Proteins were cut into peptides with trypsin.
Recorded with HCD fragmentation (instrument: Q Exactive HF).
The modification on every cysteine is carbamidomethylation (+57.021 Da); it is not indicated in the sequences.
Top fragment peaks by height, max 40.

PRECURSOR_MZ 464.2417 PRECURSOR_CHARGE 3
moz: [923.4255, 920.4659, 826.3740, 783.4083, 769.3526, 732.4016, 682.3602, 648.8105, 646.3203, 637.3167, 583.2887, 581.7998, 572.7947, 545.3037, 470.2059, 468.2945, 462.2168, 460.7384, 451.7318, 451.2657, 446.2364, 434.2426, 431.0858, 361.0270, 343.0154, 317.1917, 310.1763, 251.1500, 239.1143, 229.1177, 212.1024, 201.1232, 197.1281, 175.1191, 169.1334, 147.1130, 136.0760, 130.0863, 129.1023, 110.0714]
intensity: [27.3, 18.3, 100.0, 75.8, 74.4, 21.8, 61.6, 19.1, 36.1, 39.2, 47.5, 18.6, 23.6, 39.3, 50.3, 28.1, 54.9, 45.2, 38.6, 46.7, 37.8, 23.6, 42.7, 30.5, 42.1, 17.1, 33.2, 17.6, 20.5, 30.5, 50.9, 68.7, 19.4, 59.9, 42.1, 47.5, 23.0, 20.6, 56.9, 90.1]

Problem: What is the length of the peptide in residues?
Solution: Its length is 12 residues.

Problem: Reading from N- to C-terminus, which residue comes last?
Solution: Lysine, symbol K.

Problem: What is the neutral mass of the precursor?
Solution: With 1.00728 as the proton mass, (m/z − 1.00728) × 3 = 1389.703 Da.

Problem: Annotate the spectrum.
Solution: b2(2+) = 129.1023; y1-NH3 = 130.0863; imm. Y = 136.0760; y1 = 147.1130; int(PGG) = 212.1024; y2 = 310.1763; b4-NH3 = 451.2657; y8(2+) = 462.2168; b4 = 468.2945; y3 = 470.2059; y4 = 583.2887; y6 = 769.3526; y7 = 826.3740; y8 = 923.4255

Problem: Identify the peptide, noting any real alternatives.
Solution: KKPNPGGELCYK, near certain, 99%
Another precursor seems to contribute: VEELHTHVEAAR (3+, m/z 464.24): y1 = 175.1191; b2 = 229.1177; y3 = 317.1917; y4 = 446.2364; y5 = 545.3037; y6 = 682.3602; y7 = 783.4083; y8 = 920.4659